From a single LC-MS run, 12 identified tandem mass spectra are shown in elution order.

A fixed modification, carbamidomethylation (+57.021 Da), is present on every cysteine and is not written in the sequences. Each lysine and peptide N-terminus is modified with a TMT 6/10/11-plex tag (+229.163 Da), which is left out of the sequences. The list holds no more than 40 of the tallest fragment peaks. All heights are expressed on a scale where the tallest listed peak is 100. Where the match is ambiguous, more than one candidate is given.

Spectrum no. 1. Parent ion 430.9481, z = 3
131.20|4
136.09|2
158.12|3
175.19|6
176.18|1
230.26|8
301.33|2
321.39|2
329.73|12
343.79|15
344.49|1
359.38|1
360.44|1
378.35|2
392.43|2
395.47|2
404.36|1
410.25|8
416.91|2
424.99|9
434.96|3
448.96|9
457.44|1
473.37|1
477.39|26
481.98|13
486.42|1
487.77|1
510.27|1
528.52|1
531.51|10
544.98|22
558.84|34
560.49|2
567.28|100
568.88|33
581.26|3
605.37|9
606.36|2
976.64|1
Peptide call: VKPLGYR
Match probability: 99%
Modified residues: only the fixed ones
Precursor error: -0.1 ppm
Marked peaks:
131.20|4 unknown
136.09|2 immonium Y
158.12|3 y1-NH3
175.19|6 y1
176.18|1 unknown
230.26|8 unknown
301.33|2 a1
321.39|2 unknown
329.73|12 unknown
343.79|15 b2(2+)
344.49|1 unknown
359.38|1 unknown
360.44|1 unknown
378.35|2 unknown
392.43|2 unknown
395.47|2 y3
404.36|1 unknown
410.25|8 unknown
416.91|2 unknown
424.99|9 parent-H2O(3+)
434.96|3 unknown
448.96|9 b4(2+)
457.44|1 unknown
473.37|1 unknown
477.39|26 b5(2+)
481.98|13 y6(2+)
486.42|1 unknown
487.77|1 unknown
510.27|1 unknown
528.52|1 unknown
531.51|10 unknown
544.98|22 unknown
558.84|34 b6(2+)
560.49|2 unknown
567.28|100 unknown
568.88|33 unknown
581.26|3 unknown
605.37|9 y5
606.36|2 y5+i
976.64|1 unknown

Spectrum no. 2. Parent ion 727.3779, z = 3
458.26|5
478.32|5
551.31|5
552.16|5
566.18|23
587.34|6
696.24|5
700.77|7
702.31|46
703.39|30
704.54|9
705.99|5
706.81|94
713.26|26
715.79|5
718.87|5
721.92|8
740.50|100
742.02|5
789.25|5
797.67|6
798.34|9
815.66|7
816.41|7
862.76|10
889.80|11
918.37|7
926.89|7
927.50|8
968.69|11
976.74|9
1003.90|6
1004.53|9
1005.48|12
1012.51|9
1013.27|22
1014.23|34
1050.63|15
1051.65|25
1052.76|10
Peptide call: VEEDSQGRPSTTLFTGAR
Match probability: 90%
Modified residues: only the fixed ones
Precursor error: +2.1 ppm
Marked peaks:
458.26|5 b2
478.32|5 unknown
551.31|5 y5
552.16|5 unknown
566.18|23 b8(2+)
587.34|6 b3
696.24|5 y13(2+)
700.77|7 unknown
702.31|46 b4
703.39|30 unknown
704.54|9 unknown
705.99|5 unknown
706.81|94 unknown
713.26|26 unknown
715.79|5 unknown
718.87|5 unknown
721.92|8 unknown
740.50|100 unknown
742.02|5 unknown
789.25|5 b5
797.67|6 y15(2+)
798.34|9 unknown
815.66|7 b13(2+)
816.41|7 unknown
862.76|10 unknown
889.80|11 unknown
918.37|7 unknown
926.89|7 unknown
927.50|8 unknown
968.69|11 unknown
976.74|9 unknown
1003.90|6 unknown
1004.53|9 unknown
1005.48|12 unknown
1012.51|9 unknown
1013.27|22 unknown
1014.23|34 unknown
1050.63|15 y10
1051.65|25 unknown
1052.76|10 unknown

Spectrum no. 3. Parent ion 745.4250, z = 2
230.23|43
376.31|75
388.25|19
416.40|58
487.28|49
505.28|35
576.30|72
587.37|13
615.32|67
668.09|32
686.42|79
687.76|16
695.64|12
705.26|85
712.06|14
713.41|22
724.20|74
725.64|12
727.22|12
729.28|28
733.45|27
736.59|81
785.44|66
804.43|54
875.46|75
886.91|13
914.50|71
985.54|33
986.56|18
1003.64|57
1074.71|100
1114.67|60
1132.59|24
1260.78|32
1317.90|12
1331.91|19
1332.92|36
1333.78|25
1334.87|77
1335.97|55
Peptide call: WAQAVEAEK
Match probability: 99%
Modified residues: only the fixed ones
Precursor error: +0.8 ppm
Marked peaks:
230.23|43 unknown
376.31|75 y1
388.25|19 a1
416.40|58 b1
487.28|49 b2
505.28|35 y2
576.30|72 y3
587.37|13 a3
615.32|67 b3
668.09|32 unknown
686.42|79 b4
687.76|16 unknown
695.64|12 unknown
705.26|85 y4
712.06|14 unknown
713.41|22 unknown
724.20|74 unknown
725.64|12 unknown
727.22|12 unknown
729.28|28 unknown
733.45|27 unknown
736.59|81 parent-H2O(2+)
785.44|66 b5
804.43|54 y5
875.46|75 y6
886.91|13 unknown
914.50|71 b6
985.54|33 b7
986.56|18 unknown
1003.64|57 y7
1074.71|100 y8
1114.67|60 b8
1132.59|24 unknown
1260.78|32 unknown
1317.90|12 unknown
1331.91|19 unknown
1332.92|36 unknown
1333.78|25 unknown
1334.87|77 unknown
1335.97|55 unknown

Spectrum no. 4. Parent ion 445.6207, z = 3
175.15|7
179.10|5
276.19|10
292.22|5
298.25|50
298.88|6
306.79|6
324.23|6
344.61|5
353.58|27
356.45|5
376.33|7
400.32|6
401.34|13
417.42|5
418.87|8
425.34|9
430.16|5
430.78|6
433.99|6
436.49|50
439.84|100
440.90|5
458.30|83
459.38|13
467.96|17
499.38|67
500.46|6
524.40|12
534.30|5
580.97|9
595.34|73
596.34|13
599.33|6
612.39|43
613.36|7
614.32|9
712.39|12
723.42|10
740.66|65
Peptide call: IGVLQHGLLR
Match probability: 99%
Modified residues: only the fixed ones
Precursor error: +0.4 ppm
Marked peaks:
175.15|7 y1
179.10|5 unknown
276.19|10 unknown
292.22|5 unknown
298.25|50 y5(2+)
298.88|6 unknown
306.79|6 unknown
324.23|6 unknown
344.61|5 unknown
353.58|27 unknown
356.45|5 unknown
376.33|7 unknown
400.32|6 b2
401.34|13 y3
417.42|5 unknown
418.87|8 y7(2+)
425.34|9 unknown
430.16|5 unknown
430.78|6 unknown
433.99|6 unknown
436.49|50 unknown
439.84|100 unknown
440.90|5 unknown
458.30|83 y4
459.38|13 y4+i
467.96|17 b7(2+)
499.38|67 b3
500.46|6 b3+i
524.40|12 b8(2+)
534.30|5 unknown
580.97|9 b9(2+)
595.34|73 y5
596.34|13 y5+i
599.33|6 unknown
612.39|43 b4
613.36|7 b4+i
614.32|9 unknown
712.39|12 unknown
723.42|10 y6
740.66|65 unknown

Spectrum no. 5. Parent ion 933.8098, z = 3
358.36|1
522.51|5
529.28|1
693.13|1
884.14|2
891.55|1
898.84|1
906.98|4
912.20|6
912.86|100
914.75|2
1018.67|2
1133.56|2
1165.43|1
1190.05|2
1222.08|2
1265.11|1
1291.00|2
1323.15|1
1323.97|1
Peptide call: QLGM[+15.9949]ETLPGLEVQDEQQETRPR
Match probability: 90%
Modified residues: oxidation on M4
Precursor error: +0.1 ppm
Marked peaks:
358.36|1 b1
522.51|5 y8(2+)
529.28|1 unknown
693.13|1 unknown
884.14|2 unknown
891.55|1 unknown
898.84|1 unknown
906.98|4 unknown
912.20|6 unknown
912.86|100 unknown
914.75|2 unknown
1018.67|2 b7
1133.56|2 unknown
1165.43|1 unknown
1190.05|2 unknown
1222.08|2 y21(2+)
1265.11|1 unknown
1291.00|2 unknown
1323.15|1 unknown
1323.97|1 unknown

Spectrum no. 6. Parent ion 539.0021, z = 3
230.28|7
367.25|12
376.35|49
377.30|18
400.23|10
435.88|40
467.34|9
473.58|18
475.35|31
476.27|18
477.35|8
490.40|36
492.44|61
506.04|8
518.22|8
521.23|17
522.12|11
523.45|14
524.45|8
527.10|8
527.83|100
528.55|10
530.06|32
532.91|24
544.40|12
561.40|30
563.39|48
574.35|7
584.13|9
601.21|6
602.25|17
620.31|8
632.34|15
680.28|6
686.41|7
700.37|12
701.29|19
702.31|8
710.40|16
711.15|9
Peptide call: SGGVGVIALAANK
Match probability: 99%
Modified residues: only the fixed ones
Precursor error: -1.6 ppm
Marked peaks:
230.28|7 unknown
367.25|12 unknown
376.35|49 y1
377.30|18 unknown
400.23|10 unknown
435.88|40 b8(2+)
467.34|9 unknown
473.58|18 unknown
475.35|31 unknown
476.27|18 unknown
477.35|8 unknown
490.40|36 y2
492.44|61 b9(2+)
506.04|8 y8-H2O(2+)
518.22|8 unknown
521.23|17 unknown
522.12|11 unknown
523.45|14 unknown
524.45|8 unknown
527.10|8 unknown
527.83|100 b10(2+)
528.55|10 unknown
530.06|32 unknown
532.91|24 unknown
544.40|12 y3-NH3
561.40|30 y3
563.39|48 b11(2+)
574.35|7 unknown
584.13|9 unknown
601.21|6 unknown
602.25|17 unknown
620.31|8 b12(2+)
632.34|15 y4
680.28|6 unknown
686.41|7 b6
700.37|12 unknown
701.29|19 unknown
702.31|8 unknown
710.40|16 unknown
711.15|9 unknown

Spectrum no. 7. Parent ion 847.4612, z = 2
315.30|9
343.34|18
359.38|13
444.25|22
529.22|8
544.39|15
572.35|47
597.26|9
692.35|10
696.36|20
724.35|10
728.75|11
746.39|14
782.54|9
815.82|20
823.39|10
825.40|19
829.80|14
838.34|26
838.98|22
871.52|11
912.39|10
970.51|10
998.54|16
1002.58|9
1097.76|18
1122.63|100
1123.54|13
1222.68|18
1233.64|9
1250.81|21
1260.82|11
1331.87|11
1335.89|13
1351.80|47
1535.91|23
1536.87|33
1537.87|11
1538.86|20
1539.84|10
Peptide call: LTQPLSEVYAGMR
Match probability: 99%
Modified residues: only the fixed ones
Precursor error: +0.4 ppm
Marked peaks:
315.30|9 a1
343.34|18 b1
359.38|13 unknown
444.25|22 b2
529.22|8 unknown
544.39|15 a3
572.35|47 b3
597.26|9 y5
692.35|10 unknown
696.36|20 y6
724.35|10 unknown
728.75|11 unknown
746.39|14 unknown
782.54|9 b5
815.82|20 unknown
823.39|10 unknown
825.40|19 y7
829.80|14 unknown
838.34|26 parent-H2O(2+)
838.98|22 unknown
871.52|11 unknown
912.39|10 y8
970.51|10 unknown
998.54|16 b7
1002.58|9 unknown
1097.76|18 b8
1122.63|100 y10
1123.54|13 y10+i
1222.68|18 unknown
1233.64|9 y11-NH3
1250.81|21 y11
1260.82|11 b9
1331.87|11 b10
1335.89|13 unknown
1351.80|47 y12
1535.91|23 unknown
1536.87|33 unknown
1537.87|11 unknown
1538.86|20 unknown
1539.84|10 unknown

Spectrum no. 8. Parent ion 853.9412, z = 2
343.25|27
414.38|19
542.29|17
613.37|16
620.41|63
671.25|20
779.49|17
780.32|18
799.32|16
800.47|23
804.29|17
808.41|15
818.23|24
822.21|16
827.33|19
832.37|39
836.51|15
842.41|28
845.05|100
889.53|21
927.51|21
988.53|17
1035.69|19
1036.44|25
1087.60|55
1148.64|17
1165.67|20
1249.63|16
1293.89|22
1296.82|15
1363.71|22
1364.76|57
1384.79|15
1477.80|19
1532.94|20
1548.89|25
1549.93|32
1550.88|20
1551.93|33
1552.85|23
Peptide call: DLTCVGPDAFNIR
Match probability: 95%
Modified residues: only the fixed ones
Precursor error: +1.1 ppm
Marked peaks:
343.25|27 unknown
414.38|19 unknown
542.29|17 unknown
613.37|16 unknown
620.41|63 y5
671.25|20 unknown
779.49|17 unknown
780.32|18 unknown
799.32|16 unknown
800.47|23 b5-H2O
804.29|17 unknown
808.41|15 unknown
818.23|24 unknown
822.21|16 unknown
827.33|19 unknown
832.37|39 y7
836.51|15 unknown
842.41|28 unknown
845.05|100 parent-H2O(2+)
889.53|21 y8
927.51|21 unknown
988.53|17 y9
1035.69|19 unknown
1036.44|25 unknown
1087.60|55 b8
1148.64|17 y10
1165.67|20 unknown
1249.63|16 y11
1293.89|22 unknown
1296.82|15 unknown
1363.71|22 unknown
1364.76|57 unknown
1384.79|15 unknown
1477.80|19 unknown
1532.94|20 b12
1548.89|25 unknown
1549.93|32 unknown
1550.88|20 unknown
1551.93|33 unknown
1552.85|23 unknown

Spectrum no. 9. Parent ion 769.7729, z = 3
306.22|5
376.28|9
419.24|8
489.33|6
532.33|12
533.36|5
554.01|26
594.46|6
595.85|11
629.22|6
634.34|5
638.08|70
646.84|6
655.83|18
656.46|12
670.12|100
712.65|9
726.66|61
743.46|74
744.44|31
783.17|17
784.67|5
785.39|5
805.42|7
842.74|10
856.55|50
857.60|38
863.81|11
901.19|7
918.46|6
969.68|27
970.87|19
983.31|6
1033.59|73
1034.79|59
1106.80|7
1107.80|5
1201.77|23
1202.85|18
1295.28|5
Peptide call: LGYAGNLDPAHIIPTVVATR
Match probability: 99%
Modified residues: only the fixed ones
Precursor error: +0.8 ppm
Marked peaks:
306.22|5 unknown
376.28|9 unknown
419.24|8 unknown
489.33|6 unknown
532.33|12 unknown
533.36|5 unknown
554.01|26 y10(2+)
594.46|6 unknown
595.85|11 unknown
629.22|6 unknown
634.34|5 b4
638.08|70 y12(2+)
646.84|6 unknown
655.83|18 y19(3+)
656.46|12 unknown
670.12|100 b11(2+)
712.65|9 unknown
726.66|61 b12(2+)
743.46|74 y7
744.44|31 y7+i
783.17|17 b13(2+)
784.67|5 unknown
785.39|5 unknown
805.42|7 b6
842.74|10 unknown
856.55|50 y8
857.60|38 unknown
863.81|11 unknown
901.19|7 unknown
918.46|6 b7
969.68|27 y9
970.87|19 y9+i
983.31|6 y19(2+)
1033.59|73 b8
1034.79|59 b8+i
1106.80|7 y10
1107.80|5 y10+i
1201.77|23 b10
1202.85|18 b10+i
1295.28|5 unknown

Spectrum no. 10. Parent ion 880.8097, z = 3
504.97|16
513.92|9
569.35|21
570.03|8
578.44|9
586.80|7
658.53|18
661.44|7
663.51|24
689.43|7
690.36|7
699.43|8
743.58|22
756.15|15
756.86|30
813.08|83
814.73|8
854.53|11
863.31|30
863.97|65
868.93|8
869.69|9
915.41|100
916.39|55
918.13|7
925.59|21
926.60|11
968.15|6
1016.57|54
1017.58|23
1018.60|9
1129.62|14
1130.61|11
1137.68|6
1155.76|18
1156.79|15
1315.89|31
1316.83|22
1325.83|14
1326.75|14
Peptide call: VAVEALLTECPVLTPESQDALR
Match probability: 90%
Modified residues: only the fixed ones
Precursor error: +1.1 ppm
Marked peaks:
504.97|16 unknown
513.92|9 unknown
569.35|21 unknown
570.03|8 unknown
578.44|9 unknown
586.80|7 unknown
658.53|18 b10(2+)
661.44|7 unknown
663.51|24 y12(2+)
689.43|7 y6
690.36|7 unknown
699.43|8 b5
743.58|22 y13(2+)
756.15|15 unknown
756.86|30 b12(2+)
813.08|83 b13(2+)
814.73|8 unknown
854.53|11 b14-H2O(2+)
863.31|30 unknown
863.97|65 b14(2+)
868.93|8 unknown
869.69|9 unknown
915.41|100 y8 or y16(2+)
916.39|55 unknown
918.13|7 unknown
925.59|21 b7
926.60|11 b7+i
968.15|6 unknown
1016.57|54 y9
1017.58|23 y9+i
1018.60|9 unknown
1129.62|14 y10
1130.61|11 y10+i
1137.68|6 b9-H2O
1155.76|18 b9
1156.79|15 unknown
1315.89|31 b10
1316.83|22 b10+i
1325.83|14 y12
1326.75|14 y12+i

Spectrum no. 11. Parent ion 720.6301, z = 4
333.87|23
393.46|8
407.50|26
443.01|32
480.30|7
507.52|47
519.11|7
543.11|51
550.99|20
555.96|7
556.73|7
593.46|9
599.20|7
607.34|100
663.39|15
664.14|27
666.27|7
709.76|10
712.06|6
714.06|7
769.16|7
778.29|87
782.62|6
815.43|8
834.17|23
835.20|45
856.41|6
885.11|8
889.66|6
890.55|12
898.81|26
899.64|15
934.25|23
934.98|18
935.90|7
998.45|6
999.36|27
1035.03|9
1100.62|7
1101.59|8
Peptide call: LHADFAEAQIEVLIADVTDGHVMR
Match probability: 99%
Modified residues: only the fixed ones
Precursor error: +2.2 ppm
Marked peaks:
333.87|23 b4(2+)
393.46|8 unknown
407.50|26 b5(2+)
443.01|32 b6(2+) or y12(3+)
480.30|7 b2
507.52|47 b7(2+)
519.11|7 y14(3+)
543.11|51 b8(2+)
550.99|20 y10(2+) or y15-H2O(3+)
555.96|7 unknown
556.73|7 unknown
593.46|9 unknown
599.20|7 y5
607.34|100 unknown
663.39|15 b10(2+)
664.14|27 y12(2+)
666.27|7 unknown
709.76|10 unknown
712.06|6 unknown
714.06|7 unknown
769.16|7 unknown
778.29|87 y14(2+)
782.62|6 unknown
815.43|8 y7
834.17|23 b13(2+)
835.20|45 unknown
856.41|6 a6
885.11|8 unknown
889.66|6 y16-H2O(2+)
890.55|12 b14(2+)
898.81|26 y16(2+)
899.64|15 unknown
934.25|23 y17(2+)
934.98|18 unknown
935.90|7 unknown
998.45|6 y18(2+)
999.36|27 unknown
1035.03|9 unknown
1100.62|7 y10
1101.59|8 unknown

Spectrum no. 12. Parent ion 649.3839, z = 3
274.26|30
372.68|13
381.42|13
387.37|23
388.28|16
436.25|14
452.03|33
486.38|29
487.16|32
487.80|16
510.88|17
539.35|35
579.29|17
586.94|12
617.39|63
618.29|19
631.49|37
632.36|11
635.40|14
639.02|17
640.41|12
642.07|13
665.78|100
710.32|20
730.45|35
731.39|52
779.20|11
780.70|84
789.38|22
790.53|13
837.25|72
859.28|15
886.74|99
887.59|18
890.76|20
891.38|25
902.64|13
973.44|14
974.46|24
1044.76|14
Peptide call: TFPTLLADQLMVLVR
Match probability: 99%
Modified residues: only the fixed ones
Precursor error: +1.3 ppm
Marked peaks:
274.26|30 y2
372.68|13 unknown
381.42|13 unknown
387.37|23 y3
388.28|16 unknown
436.25|14 unknown
452.03|33 unknown
486.38|29 y4
487.16|32 y8(2+) or b7(2+)
487.80|16 unknown
510.88|17 unknown
539.35|35 unknown
579.29|17 y10(2+)
586.94|12 unknown
617.39|63 y5
618.29|19 y5+i
631.49|37 unknown
632.36|11 unknown
635.40|14 unknown
639.02|17 unknown
640.41|12 unknown
642.07|13 unknown
665.78|100 b10(2+)
710.32|20 unknown
730.45|35 y6
731.39|52 b11(2+)
779.20|11 unknown
780.70|84 b12(2+)
789.38|22 b5
790.53|13 b5+i
837.25|72 b13(2+)
859.28|15 unknown
886.74|99 b14(2+)
887.59|18 unknown
890.76|20 unknown
891.38|25 unknown
902.64|13 b6
973.44|14 y8 or b7
974.46|24 unknown
1044.76|14 unknown

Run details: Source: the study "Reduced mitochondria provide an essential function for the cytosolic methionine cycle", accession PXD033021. Sample: Paratrimastix pyriformis. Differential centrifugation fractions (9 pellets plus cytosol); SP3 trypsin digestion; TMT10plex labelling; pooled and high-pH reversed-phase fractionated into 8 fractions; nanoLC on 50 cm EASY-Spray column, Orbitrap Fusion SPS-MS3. Proteins were subjected to digestion with trypsin. Instrument: Orbitrap Fusion; fragmentation: CID. Fragments were measured at unit resolution, so match them within 0.5 m/z.